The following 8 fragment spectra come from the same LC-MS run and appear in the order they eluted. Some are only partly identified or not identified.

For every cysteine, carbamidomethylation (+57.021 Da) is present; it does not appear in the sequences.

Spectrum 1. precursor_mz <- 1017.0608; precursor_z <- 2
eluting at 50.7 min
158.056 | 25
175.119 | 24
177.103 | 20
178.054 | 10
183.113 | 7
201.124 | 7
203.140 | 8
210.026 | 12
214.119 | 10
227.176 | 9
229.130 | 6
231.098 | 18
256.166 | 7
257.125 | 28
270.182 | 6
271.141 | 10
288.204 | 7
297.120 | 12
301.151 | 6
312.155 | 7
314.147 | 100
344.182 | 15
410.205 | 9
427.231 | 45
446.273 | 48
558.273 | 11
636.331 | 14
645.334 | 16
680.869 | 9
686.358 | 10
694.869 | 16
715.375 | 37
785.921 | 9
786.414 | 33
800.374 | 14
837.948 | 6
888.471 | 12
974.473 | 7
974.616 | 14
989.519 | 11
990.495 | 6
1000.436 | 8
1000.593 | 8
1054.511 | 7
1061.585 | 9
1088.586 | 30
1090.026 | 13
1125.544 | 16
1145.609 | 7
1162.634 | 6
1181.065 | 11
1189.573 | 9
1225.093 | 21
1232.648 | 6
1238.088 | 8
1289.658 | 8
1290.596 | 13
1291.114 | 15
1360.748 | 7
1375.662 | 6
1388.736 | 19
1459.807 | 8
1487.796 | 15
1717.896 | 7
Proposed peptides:
* FAVREGGK(carb)TVGSGVVTEILA	0.85
* none of these	0.15
Modifications: carbamylation on K8
Chemical formula: C89H149N25O29
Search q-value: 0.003
Precursor neutral mass: 2032.107 Da
Fragment assignments: 203.140 [y2] | 256.166 [int(GVV)] | 301.151 [int(VGSG)] | 344.182 [int(TEI)] | 636.331 [b13-H2O^2+] | 645.334 [b13^2+] | 686.358 [b14-NH3^2+] | 694.869 [b14^2+] | 785.921 [b16-H2O^2+] | 786.414 [b16-NH3^2+] | 888.471 [b8] | 989.519 [b9] | 1088.586 [b10] | 1145.609 [b11] | 1232.648 [b12] | 1289.658 [b13] | 1388.736 [b14] | 1459.807 [a15] | 1487.796 [b15] | 1717.896 [b17]

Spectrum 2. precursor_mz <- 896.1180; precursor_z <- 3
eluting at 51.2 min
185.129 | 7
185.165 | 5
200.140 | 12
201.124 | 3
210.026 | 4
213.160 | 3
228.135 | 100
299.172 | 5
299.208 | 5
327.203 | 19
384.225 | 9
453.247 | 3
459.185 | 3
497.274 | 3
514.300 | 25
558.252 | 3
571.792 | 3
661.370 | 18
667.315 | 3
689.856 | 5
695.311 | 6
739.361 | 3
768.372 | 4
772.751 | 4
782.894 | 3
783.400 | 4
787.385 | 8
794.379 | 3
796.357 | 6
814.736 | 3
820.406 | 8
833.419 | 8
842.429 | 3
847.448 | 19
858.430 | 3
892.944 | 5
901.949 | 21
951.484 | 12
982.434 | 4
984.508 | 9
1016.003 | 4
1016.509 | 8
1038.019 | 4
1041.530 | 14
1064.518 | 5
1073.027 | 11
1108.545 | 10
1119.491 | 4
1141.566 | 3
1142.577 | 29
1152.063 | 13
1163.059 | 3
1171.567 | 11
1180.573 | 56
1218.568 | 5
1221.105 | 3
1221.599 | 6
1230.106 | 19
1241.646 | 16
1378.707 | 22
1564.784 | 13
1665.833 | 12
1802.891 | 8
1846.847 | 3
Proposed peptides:
* (carb)-ALVGSANEVHTWHVTGHWFPLER	0.85
* none of these	0.15
Modifications: carbamylation on the N-terminus
Chemical formula: C123H176N36O33
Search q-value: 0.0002
Precursor neutral mass: 2685.332 Da
Fragment assignments: 185.165 [int(LV-CO)] | 200.140 [a2] | 201.124 [int(VT)] | 213.160 [int(LV)] | 228.135 [b2] | 299.208 [a3] | 327.203 [b3] | 384.225 [b4] | 453.247 [b5-H2O] | 497.274 [y4-NH3] | 514.300 [y4] | 571.792 [y9^2+] | 661.370 [y5] | 689.856 [y11^2+] | 782.894 [y12^2+] | 783.400 [y12^2+ isotope] | 787.385 [y20^3+] | 820.406 [y21^3+] | 833.419 [y13^2+] | 847.448 [y6] | 892.944 [y14-H2O^2+] | 901.949 [y14^2+] | 951.484 [y15^2+] | 984.508 [y7] | 1016.003 [y16^2+] | 1016.509 [y16^2+ isotope] | 1041.530 [y8] | 1064.518 [y17-NH3^2+] | 1073.027 [y17^2+] | 1108.545 [y18^2+] | 1142.577 [y9] | 1152.063 [y19^2+] | 1171.567 [y20-H2O^2+] | 1180.573 [y20^2+] | 1221.105 [y21-H2O^2+] | 1221.599 [y21-NH3^2+] | 1230.106 [y21^2+] | 1241.646 [y10] | 1378.707 [y11] | 1564.784 [y12] | 1665.833 [y13] | 1802.891 [y14]

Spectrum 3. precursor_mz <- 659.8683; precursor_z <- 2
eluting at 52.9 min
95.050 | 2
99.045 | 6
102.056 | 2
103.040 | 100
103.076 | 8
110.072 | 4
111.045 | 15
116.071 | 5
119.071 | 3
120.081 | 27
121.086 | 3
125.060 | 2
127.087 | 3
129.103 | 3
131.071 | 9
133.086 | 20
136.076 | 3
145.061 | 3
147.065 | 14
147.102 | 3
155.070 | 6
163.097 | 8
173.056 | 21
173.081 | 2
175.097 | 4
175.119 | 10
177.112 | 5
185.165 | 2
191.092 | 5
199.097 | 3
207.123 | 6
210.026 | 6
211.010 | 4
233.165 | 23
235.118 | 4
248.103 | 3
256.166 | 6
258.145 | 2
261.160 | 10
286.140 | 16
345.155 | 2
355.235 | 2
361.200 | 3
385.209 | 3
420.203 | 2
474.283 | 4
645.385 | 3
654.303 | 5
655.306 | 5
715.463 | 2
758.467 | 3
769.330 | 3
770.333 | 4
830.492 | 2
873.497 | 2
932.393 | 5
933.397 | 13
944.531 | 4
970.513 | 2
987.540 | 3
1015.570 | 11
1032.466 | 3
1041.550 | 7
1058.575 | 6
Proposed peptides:
* FLANDLK(carb)LWR	0.75
* none of these	0.25
Precursor neutral mass: 1317.722 Da
Fragment assignments: 120.081 [immonium F] | 121.086 [immonium F isotope] | 175.119 [y1] | 233.165 [a2] | 261.160 [b2] | 361.200 [y2] | 474.283 [y3] | 645.385 [y4] | 758.467 [y5] | 873.497 [y6] | 970.513 [y7-NH3] | 987.540 [y7] | 1041.550 [y8-NH3] | 1058.575 [y8]

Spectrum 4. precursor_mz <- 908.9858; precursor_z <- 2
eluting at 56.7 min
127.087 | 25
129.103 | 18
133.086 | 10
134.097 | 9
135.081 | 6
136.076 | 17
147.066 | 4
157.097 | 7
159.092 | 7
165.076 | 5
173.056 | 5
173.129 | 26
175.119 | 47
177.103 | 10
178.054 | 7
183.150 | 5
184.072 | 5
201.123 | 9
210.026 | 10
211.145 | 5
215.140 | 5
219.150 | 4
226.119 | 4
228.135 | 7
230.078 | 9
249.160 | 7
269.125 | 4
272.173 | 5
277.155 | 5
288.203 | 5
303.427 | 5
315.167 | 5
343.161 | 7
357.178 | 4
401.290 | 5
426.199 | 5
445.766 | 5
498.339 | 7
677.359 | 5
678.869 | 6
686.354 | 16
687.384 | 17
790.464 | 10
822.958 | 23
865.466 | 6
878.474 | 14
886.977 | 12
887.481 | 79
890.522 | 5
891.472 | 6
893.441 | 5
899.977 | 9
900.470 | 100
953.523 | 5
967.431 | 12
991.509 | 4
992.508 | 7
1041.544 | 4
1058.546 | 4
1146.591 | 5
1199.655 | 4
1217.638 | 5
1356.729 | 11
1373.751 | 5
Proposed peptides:
* (carb)-EGLTPLSGEGFRELIR	0.90
Modifications: carbamylation on the N-terminus
Chemical formula: C79H129N23O26
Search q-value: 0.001
Precursor neutral mass: 1815.957 Da
Fragment assignments: 173.056 [b1] | 175.119 [y1] | 230.078 [b2] | 288.203 [y2] | 315.167 [a3] | 343.161 [b3] | 401.290 [y3] | 426.199 [b4-H2O] | 678.869 [y12-NH3^2+] | 687.384 [y12^2+] | 822.958 [y15^2+] | 890.522 [y7] | 899.977 [prec-H2O^2+] | 900.470 [prec-NH3^2+] | 1146.591 [y10-NH3] | 1356.729 [y12-NH3] | 1373.751 [y12]

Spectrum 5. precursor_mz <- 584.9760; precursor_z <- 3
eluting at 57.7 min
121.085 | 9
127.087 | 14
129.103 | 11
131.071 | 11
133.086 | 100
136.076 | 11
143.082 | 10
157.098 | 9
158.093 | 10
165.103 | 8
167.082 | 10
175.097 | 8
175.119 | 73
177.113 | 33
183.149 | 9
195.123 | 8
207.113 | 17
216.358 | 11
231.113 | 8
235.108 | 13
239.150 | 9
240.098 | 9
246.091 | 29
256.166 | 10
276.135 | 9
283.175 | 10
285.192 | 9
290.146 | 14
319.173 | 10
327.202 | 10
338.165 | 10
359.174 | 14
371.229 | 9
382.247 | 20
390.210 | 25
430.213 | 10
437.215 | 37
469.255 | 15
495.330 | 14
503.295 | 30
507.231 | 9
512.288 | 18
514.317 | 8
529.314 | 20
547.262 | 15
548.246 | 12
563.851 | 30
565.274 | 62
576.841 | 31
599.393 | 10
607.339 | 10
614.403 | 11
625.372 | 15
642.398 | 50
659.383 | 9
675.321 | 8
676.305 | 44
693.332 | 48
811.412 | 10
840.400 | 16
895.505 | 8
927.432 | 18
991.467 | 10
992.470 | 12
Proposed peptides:
* (carb)-FPIKIPSSFQQFDR	0.45
* FPIK(carb)IPSSFQQFDR	0.45
Precursor neutral mass: 1751.906 Da
Fragment assignments for the first candidate: 158.093 [y1-NH3] | 175.119 [y1] | 207.113 [int(SF-CO)] | 235.108 [int(SF)] | 276.135 [int(FQ)] | 290.146 [y2] | 338.165 [y5-H2O^2+] | 437.215 [y3] | 512.288 [b4-NH3] | 529.314 [b4] | 547.262 [y4-H2O] | 548.246 [y4-NH3] | 565.274 [y4] | 614.403 [a5] | 625.372 [b5-NH3] | 642.398 [b5] | 675.321 [y5-H2O] | 676.305 [y5-NH3] | 693.332 [y5] | 840.400 [y6] | 895.505 [b8-H2O] | 927.432 [y7]

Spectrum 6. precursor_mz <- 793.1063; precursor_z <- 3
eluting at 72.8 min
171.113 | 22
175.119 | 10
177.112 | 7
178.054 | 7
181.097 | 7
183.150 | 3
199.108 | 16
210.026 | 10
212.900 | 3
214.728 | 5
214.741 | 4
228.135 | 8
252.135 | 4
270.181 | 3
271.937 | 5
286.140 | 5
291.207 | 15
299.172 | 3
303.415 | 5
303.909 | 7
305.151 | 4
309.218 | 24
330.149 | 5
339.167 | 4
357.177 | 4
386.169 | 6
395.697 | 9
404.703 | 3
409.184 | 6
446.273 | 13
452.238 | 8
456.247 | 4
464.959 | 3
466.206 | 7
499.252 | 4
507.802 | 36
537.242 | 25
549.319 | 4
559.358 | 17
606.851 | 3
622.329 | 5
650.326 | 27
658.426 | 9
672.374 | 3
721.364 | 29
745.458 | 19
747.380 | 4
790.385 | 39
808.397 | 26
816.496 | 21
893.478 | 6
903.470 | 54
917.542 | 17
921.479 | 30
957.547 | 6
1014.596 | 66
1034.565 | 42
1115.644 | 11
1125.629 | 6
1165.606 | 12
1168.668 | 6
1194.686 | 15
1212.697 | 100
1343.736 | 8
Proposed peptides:
* (carb)-LDHGAIASLLMPTPTASVIGTLR	0.85
* none of these	0.15
Modifications: carbamylation on the N-terminus
Chemical formula: C104H177N29O32S
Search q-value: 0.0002
Precursor neutral mass: 2376.297 Da
Fragment assignments: 171.113 [int(IG)] | 175.119 [y1] | 181.097 [int(PT-H2O)] | 199.108 [int(PT)] | 270.181 [int(VIG)] | 330.149 [int(MPT)] | 357.177 [int(PTAS)] | 395.697 [b8-H2O^2+] | 404.703 [b8^2+] | 409.184 [b3] | 446.273 [y4] | 452.238 [b9-H2O^2+] | 456.247 [int(PTASV)] | 466.206 [b4] | 507.802 [y10^2+] | 537.242 [b5] | 549.319 [y11-H2O^2+] | 559.358 [y5] | 606.851 [y12^2+] | 622.329 [a6] | 650.326 [b6] | 658.426 [y6] | 672.374 [y13^2+] | 721.364 [b7] | 745.458 [y7] | 790.385 [b8-H2O] | 808.397 [b8] | 816.496 [y8] | 903.470 [b9-H2O] | 917.542 [y9] | 921.479 [b9] | 1014.596 [y10] | 1034.565 [b10] | 1115.644 [y11] | 1165.606 [b11] | 1194.686 [y12-H2O] | 1212.697 [y12] | 1343.736 [y13]

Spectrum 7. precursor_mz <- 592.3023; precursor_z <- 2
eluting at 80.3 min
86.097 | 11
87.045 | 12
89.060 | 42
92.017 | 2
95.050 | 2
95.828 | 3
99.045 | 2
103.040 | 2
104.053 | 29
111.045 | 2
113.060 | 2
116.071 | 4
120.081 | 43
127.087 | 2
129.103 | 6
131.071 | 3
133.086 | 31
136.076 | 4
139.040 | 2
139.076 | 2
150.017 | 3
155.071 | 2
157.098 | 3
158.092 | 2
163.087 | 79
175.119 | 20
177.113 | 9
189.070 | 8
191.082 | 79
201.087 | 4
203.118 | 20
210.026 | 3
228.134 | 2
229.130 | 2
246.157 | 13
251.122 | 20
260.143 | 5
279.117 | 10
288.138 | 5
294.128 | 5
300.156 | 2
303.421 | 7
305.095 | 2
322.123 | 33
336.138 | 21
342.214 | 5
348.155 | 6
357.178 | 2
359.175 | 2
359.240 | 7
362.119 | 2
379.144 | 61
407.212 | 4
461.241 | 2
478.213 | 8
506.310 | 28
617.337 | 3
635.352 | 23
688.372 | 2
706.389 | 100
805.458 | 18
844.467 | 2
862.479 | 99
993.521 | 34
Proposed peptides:
* (carb)-FMGVAEFLAR	0.90
Modifications: carbamylation on the N-terminus
Chemical formula: C54H82N14O14S
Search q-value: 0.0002
Precursor neutral mass: 1182.590 Da
Fragment assignments: 86.097 [immonium L/I] | 104.053 [immonium M] | 120.081 [immonium F] | 129.103 [int(GV-CO)] | 157.098 [int(GV)] | 158.092 [y1-NH3] | 163.087 [a1] | 175.119 [y1] | 189.070 [int(MG)] | 191.082 [b1] | 201.087 [int(AE)] | 228.134 [int(GVA)] | 229.130 [y2-NH3] | 246.157 [y2] | 288.138 [int(MGV)] | 294.128 [a2] | 300.156 [int(VAE)] | 322.123 [b2] | 342.214 [y3-NH3] | 348.155 [int(AEF)] | 357.178 [int(GVAE)] | 359.175 [int(MGVA)] | 359.240 [y3] | 379.144 [b3] | 461.241 [int(AEFL)] | 478.213 [b4] | 506.310 [y4] | 617.337 [y5-H2O] | 635.352 [y5] | 688.372 [y6-H2O] | 706.389 [y6] | 805.458 [y7] | 844.467 [y8-H2O] | 862.479 [y8] | 993.521 [y9]

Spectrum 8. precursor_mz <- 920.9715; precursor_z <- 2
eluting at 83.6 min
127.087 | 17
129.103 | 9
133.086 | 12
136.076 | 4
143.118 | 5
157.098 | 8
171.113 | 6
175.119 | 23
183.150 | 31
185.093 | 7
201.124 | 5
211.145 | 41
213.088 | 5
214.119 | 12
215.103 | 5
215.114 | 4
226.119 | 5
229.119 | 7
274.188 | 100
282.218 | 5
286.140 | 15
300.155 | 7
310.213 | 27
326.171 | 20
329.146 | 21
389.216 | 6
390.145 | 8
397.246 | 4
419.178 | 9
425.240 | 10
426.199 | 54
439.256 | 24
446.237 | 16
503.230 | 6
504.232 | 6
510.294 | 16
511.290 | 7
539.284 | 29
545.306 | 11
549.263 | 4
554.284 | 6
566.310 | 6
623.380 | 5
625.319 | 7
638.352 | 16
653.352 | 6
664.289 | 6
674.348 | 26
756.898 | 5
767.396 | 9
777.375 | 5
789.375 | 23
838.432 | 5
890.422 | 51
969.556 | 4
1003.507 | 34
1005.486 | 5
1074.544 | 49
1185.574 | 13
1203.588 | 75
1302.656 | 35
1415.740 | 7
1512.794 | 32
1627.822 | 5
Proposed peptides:
* (carb)-AVDPLVEALTDEVGDVR	0.90
Modifications: carbamylation on the N-terminus
Chemical formula: C78H129N21O30
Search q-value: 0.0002
Precursor neutral mass: 1839.928 Da
Fragment assignments: 129.103 [int(VG-CO)] | 157.098 [int(VG)] | 175.119 [y1] | 183.150 [int(PL-CO)] | 185.093 [int(DP-CO)] | 201.124 [int(VE-CO)] | 211.145 [int(PL)] | 213.088 [int(DP)] | 214.119 [b2] | 215.103 [int(VD)] | 229.119 [int(VE)] | 274.188 [y2] | 286.140 [int(EVG)] | 300.155 [int(VEA)] | 310.213 [int(PLV)] | 326.171 [int(DPL)] | 329.146 [b3] | 389.216 [y3] | 425.240 [int(VDPL)] | 426.199 [b4] | 439.256 [int(PLVE)] | 446.237 [y4] | 510.294 [int(PLVEA)] | 511.290 [a5] | 539.284 [b5] | 545.306 [y5] | 623.380 [int(PLVEAL)] | 638.352 [b6] | 674.348 [y6] | 756.898 [y14^2+] | 767.396 [b7] | 789.375 [y7] | 838.432 [b8] | 890.422 [y8] | 1003.507 [y9] | 1074.544 [y10] | 1185.574 [y11-H2O] | 1203.588 [y11] | 1302.656 [y12] | 1415.740 [y13] | 1512.794 [y14] | 1627.822 [y15]

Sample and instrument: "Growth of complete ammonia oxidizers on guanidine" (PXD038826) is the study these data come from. In terms of species, the sample is from Candidatus Nitrospira inopinata. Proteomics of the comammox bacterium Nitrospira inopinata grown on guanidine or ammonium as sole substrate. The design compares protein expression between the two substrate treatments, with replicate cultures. Digestion: trypsin. Tandem mass spectra were obtained on Q Exactive HF by means of HCD fragmentation.